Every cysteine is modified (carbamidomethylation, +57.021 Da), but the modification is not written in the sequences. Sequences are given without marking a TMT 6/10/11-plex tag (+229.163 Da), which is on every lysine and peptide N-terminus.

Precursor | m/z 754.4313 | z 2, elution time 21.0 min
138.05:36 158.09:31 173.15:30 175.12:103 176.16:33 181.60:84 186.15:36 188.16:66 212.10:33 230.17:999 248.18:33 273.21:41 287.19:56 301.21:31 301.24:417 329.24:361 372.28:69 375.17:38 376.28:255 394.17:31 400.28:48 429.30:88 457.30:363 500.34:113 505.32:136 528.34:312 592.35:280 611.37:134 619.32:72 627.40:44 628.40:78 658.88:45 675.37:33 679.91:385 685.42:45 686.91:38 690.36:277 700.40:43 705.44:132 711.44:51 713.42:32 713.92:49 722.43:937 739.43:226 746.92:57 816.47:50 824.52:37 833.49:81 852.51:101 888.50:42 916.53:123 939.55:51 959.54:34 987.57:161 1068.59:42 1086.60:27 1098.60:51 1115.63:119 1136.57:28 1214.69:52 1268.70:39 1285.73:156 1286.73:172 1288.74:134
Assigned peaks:
* 376.28 = y(1)
* 505.32 = y(2)
* 592.35 = y(3)
* 705.44 = y(4)
* 833.49 = y(5)
* 329.24 = b(1)
* 457.30 = b(2)
* 528.34 = b(3)
* 675.37 = b(4)
* 816.47 = y(5)-NH3
* 916.53 = y(6)-CH4SO
* 987.57 = y(7)-CH4SO
* 1115.63 = y(8)-CH4SO
* 611.37 = b(4)-CH4SO
* 739.43 = b(5)-CH4SO
* 852.51 = b(6)-CH4SO
* 939.55 = b(7)-CH4SO
* 1068.59 = b(8)-CH4SO
* 301.24 = a(1)
* 429.30 = a(2)
* 500.34 = a(3)
* 722.43 = prec-CH4SO++
* 230.17 = cleaved tag
Candidates:
1. VQAM[Oxidation]QISEK, 99%
Modifications: oxidation on M4; Chemical formula: C59[13C]8H116N14[15N]2O20S; Error: -0.1 ppm; Matched intensity: 66%; Bond coverage: 8 of 8; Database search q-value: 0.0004; Taxon: Rattus norvegicus; Order taken from the database: none

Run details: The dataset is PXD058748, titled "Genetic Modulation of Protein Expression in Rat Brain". The specimen is from Rattus norvegicus. Sample details: material: whole brain. Proteins were digested with trypsin. How were the spectra acquired? On Orbitrap Fusion, using HCD.